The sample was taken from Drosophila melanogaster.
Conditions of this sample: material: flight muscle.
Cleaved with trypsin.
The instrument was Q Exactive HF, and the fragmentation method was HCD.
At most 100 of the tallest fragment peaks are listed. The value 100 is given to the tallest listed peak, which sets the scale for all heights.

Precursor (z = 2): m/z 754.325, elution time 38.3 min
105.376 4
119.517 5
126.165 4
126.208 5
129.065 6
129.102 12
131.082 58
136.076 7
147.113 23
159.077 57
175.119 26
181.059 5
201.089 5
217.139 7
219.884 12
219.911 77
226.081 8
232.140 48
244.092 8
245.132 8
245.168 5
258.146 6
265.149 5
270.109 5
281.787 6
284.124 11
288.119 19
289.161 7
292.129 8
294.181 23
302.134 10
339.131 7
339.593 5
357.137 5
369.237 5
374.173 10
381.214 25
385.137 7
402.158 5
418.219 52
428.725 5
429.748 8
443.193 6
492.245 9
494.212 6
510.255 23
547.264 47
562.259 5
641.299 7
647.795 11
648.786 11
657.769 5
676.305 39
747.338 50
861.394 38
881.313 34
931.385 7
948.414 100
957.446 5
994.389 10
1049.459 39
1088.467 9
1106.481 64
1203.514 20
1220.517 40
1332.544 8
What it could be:
  SAENGTSNAEEWGR (0.99)
Modifications: none; Molecular formula: C60H90N20O26; Theoretical neutral mass: 1506.6335 Da; Intensity explained: 62%; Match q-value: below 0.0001; Organism: Drosophila melanogaster; Precursor neutral mass: 1506.635 Da
Fragment annotation: 131.082 [a2], 159.077 [b2], 175.119 [y1], 226.081 [internal EN-H2O], 232.140 [y2], 244.092 [internal EN], 270.109 [b3-H2O], 288.119 [b3], 385.137 [b4-NH3], 402.158 [b4], 418.219 [y3], 547.264 [y4], 676.305 [y5], 747.338 [y6], 861.394 [y7], 931.385 [y8-NH3], 948.414 [y8], 1049.459 [y9], 1088.467 [y10-H2O], 1106.481 [y10], 1203.514 [y11-NH3], 1220.517 [y11], 1332.544 [y12-NH3]